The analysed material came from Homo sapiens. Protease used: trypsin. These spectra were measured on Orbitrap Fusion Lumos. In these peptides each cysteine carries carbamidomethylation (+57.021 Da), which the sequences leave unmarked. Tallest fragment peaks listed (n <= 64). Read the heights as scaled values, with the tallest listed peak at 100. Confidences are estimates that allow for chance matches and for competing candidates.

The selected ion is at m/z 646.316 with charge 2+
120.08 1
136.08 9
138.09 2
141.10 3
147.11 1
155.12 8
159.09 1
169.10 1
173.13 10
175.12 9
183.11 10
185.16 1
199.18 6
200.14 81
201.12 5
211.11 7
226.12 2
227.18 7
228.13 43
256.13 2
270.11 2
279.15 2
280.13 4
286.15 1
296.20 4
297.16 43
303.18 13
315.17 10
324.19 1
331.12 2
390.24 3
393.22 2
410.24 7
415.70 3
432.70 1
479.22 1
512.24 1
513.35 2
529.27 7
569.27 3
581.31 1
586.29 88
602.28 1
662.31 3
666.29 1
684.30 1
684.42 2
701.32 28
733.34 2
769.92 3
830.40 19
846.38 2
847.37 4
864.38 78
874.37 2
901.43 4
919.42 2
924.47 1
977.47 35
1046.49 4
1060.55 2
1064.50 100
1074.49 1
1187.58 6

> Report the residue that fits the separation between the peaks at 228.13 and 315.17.
They sit 87.04 apart, and that matches serine (S) (residue mass 87.03).

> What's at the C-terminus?
Residue: arginine (R).

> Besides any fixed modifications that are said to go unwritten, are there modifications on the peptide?
No.

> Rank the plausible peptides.
NLSIYDGPEQR (confidence 99%)

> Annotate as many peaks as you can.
{"175.12": "y1", "303.18": "y2", "529.27": "y4", "586.29": "y5", "701.32": "y6", "864.38": "y7", "432.70": "y7²⁺", "977.47": "y8", "1064.50": "y9", "228.13": "b2", "315.17": "b3", "286.15": "y2-NH3", "512.24": "y4-NH3", "569.27": "y5-NH3", "684.30": "y6-NH3", "846.38": "y7-H2O", "847.37": "y7-NH3", "1046.49": "y9-H2O", "211.11": "b2-NH3", "297.16": "b3-H2O", "410.24": "b4-H2O", "200.14": "a2", "173.13": "int. LS-CO", "183.11": "int. LS-H2O", "201.12": "int. LS", "270.11": "int. DGP", "136.08": "Imm-Y"}

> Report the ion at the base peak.
m/z: 1064.50 | Ion: y9 | Description: the last 9 residues (SIYDGPEQR), charge 1+

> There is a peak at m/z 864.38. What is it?
The ion y7 accounts for m/z 864.38: the last 7 residues (YDGPEQR), charge 1+.

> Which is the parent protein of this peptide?
Electron transfer flavoprotein-ubiquinone oxidoreductase, mitochondrial (ETFDH, Q16134), residues 549 to 559.